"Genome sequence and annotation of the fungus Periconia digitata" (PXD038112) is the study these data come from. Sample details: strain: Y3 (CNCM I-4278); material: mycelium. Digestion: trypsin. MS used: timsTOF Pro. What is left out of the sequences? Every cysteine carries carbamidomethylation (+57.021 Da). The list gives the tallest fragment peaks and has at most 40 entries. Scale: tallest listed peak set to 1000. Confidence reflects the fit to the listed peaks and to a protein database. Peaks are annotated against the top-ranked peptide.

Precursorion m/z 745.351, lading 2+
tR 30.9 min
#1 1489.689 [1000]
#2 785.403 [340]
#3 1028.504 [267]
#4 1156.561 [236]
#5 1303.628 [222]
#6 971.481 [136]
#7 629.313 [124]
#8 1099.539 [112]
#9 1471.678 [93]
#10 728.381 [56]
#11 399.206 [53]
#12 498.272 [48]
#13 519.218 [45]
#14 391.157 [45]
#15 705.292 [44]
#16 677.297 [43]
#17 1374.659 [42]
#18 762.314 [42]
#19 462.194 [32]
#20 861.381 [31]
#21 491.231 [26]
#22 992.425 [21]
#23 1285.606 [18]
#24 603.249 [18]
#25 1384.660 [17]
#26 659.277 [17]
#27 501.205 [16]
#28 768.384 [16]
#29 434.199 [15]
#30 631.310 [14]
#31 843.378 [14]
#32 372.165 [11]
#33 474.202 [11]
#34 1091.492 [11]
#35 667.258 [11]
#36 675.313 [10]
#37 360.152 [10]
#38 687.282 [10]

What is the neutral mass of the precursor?
It is 1488.687 Da, since (m/z − 1.00728) × 2 gives that value.

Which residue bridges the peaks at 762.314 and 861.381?
The residue matching the gap of 99.067 is valine (V), residue mass 99.068.

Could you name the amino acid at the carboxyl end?
Arginine, R.

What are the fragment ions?
y3 +SHR = 399.206, y4 +V = 498.272, y5 +M = 629.313, y6 +V = 728.381, y7 +G = 785.403, y8 +W = 971.481, y9 +G = 1028.504, y10 +A = 1099.539, y11 +G = 1156.561, y12 +F = 1303.628, y13 +A = 1374.659, b4 = 391.157, b5 +A = 462.194, b6 +G = 519.218, b7 +W = 705.292, b8 +G = 762.314, b9 +V = 861.381, b10 +M = 992.425, b11 +V = 1091.492, y7-17 = 768.384, y12-18 = 1285.606, b6-18 = 501.205, b7-18 = 687.282, b9-18 = 843.378, a5 = 434.199, a7 = 677.297, p = 1489.689, internal GAGW = 372.165

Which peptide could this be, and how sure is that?
DAFGAGWGVMVSHR (confident, 99%)